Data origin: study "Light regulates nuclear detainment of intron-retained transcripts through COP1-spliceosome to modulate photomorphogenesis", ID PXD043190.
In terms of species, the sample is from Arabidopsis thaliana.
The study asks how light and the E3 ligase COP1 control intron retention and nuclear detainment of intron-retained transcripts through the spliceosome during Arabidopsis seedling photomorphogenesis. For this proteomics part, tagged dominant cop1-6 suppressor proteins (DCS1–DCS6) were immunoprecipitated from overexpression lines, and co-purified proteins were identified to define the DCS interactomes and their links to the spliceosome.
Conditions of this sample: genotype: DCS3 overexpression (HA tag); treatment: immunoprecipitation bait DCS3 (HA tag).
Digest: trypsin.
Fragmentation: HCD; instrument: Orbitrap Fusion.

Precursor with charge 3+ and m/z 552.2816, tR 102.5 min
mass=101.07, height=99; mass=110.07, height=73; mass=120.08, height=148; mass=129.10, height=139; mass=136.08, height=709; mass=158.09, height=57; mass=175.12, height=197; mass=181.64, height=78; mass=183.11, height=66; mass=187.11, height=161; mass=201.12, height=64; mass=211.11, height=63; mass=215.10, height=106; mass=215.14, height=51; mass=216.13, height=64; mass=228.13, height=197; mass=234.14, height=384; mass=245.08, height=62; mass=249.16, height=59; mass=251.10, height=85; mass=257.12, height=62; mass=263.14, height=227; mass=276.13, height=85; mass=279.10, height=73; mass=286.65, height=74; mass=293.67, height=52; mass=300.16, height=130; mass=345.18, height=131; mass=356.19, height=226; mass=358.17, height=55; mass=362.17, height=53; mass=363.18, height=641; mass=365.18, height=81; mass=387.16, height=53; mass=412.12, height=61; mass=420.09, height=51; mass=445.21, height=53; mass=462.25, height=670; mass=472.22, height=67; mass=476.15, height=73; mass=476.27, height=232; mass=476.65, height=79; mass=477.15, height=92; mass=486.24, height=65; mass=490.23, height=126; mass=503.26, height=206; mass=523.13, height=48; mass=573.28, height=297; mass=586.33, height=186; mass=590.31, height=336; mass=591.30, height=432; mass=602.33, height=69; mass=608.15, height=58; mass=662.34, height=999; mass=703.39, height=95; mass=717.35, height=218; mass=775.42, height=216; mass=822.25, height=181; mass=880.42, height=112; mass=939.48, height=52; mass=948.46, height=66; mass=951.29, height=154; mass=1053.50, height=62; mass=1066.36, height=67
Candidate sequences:
1) VQQFVDYIADLESK (prob. 99%)
Calculated monoisotopic mass: 1653.8250 Da
Precursor mass error: -1.2 ppm
Intensity explained: 58%
Bond coverage: 10 of 13
Measured neutral mass: 1653.823 Da
Residues the ladder does not order: V1-Q2, L11-E12, S13-K14
What each peak is: 101.07 is immonium Q | 120.08 is immonium F | 129.10 is y1-H2O | 136.08 is immonium Y | 187.11 is int VD-CO | 211.11 is b2-NH3 | 215.10 is int VD | 216.13 is y2-H2O | 228.13 is b2 | 234.14 is y2 | 251.10 is int DY-CO | 257.12 is int QQ | 276.13 is int QF | 279.10 is int DY | 300.16 is int IAD | 345.18 is y3-H2O | 356.19 is b3 | 362.17 is int FVD | 476.27 is y4 | 490.23 is int QFVD | 503.26 is b4 | 573.28 is y5-H2O | 591.30 is y5 | 602.33 is b5 | 662.34 is y6 | 717.35 is b6 | 775.42 is y7 | 880.42 is b7 | 1053.50 is y9